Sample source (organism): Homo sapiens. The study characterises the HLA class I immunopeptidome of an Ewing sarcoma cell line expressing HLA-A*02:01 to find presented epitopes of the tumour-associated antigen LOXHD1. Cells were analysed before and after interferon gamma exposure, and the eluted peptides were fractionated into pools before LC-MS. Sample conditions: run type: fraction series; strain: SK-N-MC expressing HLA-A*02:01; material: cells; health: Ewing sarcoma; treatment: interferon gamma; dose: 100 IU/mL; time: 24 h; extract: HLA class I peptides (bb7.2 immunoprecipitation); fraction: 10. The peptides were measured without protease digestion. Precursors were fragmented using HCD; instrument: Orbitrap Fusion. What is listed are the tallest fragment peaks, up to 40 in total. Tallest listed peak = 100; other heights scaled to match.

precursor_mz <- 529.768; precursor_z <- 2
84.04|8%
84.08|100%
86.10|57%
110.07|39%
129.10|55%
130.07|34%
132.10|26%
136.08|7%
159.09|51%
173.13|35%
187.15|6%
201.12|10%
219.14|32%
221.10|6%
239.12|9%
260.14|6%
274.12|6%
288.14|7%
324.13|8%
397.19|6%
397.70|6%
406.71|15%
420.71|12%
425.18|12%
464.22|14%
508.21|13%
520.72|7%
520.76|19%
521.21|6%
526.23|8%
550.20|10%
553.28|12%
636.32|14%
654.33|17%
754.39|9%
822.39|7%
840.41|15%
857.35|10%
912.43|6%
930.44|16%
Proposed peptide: KTGEHTWSL, secure
Theoretical neutral mass: 1057.5193 Da
Intensity explained: 69%
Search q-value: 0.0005
Protein match: Sestrin-2 (SESN2, P58004)
Location: 183-191
Species: Homo sapiens
Observed mass: 1057.521 Da
Peak identities:
| m/z | ion |
|---|---|
| 132.10 | y_1 |
| 219.14 | y_2 |
| 930.44 | y_8 |
| 553.28 | b_5 |
| 654.33 | b_6 |
| 840.41 | b_7 |
| 420.71 | b_7++ |
| 464.22 | b_8++ |
| 201.12 | y_2-H2O |
| 912.43 | y_8-H2O |
| 636.32 | b_6-H2O |
| 822.39 | b_7-H2O |
| 520.76 | precursor-H2O++ |
| 221.10 | internal-HT-H2O |
| 239.12 | internal-HT |
| 260.14 | internal-TW-CO |
| 274.12 | internal-WS |
| 288.14 | internal-TW |
| 324.13 | internal-GEH |
| 425.18 | internal-TGEH |
| 84.04 | imm. E-H2O |
| 84.08 | imm. K-NH3 |
| 86.10 | imm. L/I |
| 110.07 | imm. H |
| 159.09 | imm. W |